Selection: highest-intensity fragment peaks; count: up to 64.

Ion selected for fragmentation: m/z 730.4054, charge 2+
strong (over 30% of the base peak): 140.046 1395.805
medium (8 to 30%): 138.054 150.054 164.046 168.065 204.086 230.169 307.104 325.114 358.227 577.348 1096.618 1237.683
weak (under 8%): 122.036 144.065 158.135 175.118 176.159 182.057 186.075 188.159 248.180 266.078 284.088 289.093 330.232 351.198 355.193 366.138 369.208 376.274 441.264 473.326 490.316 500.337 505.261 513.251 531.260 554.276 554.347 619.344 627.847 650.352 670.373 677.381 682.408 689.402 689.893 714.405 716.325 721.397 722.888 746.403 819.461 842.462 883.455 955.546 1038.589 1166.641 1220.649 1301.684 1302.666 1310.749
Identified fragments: y1 +K[TMT6plex] at 376.274, y2 +N at 490.316, y3 +S at 577.348, y4 +H at 714.405, y5 +Q at 842.462, y6 +I at 955.546, b1 +[TMT6plex]-Q at 358.227, b2 +M[Oxidation] at 505.261, b4 +IQ at 746.403, b5 +H at 883.455, y7-CH4SO at 1038.589, b2-CH4SO at 441.264, b3-CH4SO at 554.347, b4-CH4SO at 682.408, b5-CH4SO at 819.461, a1 at 330.232, precursor-H2O++ at 721.397, cleaved tag at 230.169
Putative IDs:
  [TMT6plex]-QM[Oxidation]IQHSNK[TMT6plex]	0.90
PTMs: a TMT 6/10/11-plex tag on the N-terminus, oxidation on M2 and a TMT 6/10/11-plex tag on K8 | Molecular formula: C56[13C]8H108N16[15N]2O18S | Calculated monoisotopic mass: 1458.8019 Da | Mass error: -3.9 ppm | Intensity explained: 20% | Bonds covered: 7 of 7 | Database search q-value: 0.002 | Measured neutral mass: 1458.796 Da

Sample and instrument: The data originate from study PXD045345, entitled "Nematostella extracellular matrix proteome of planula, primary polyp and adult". Sample: Nematostella vectensis. Sample details: material: decellularized mesoglea (extracellular matrix). Proteins were subjected to digestion with trypsin. The mass spectrometer was Q Exactive.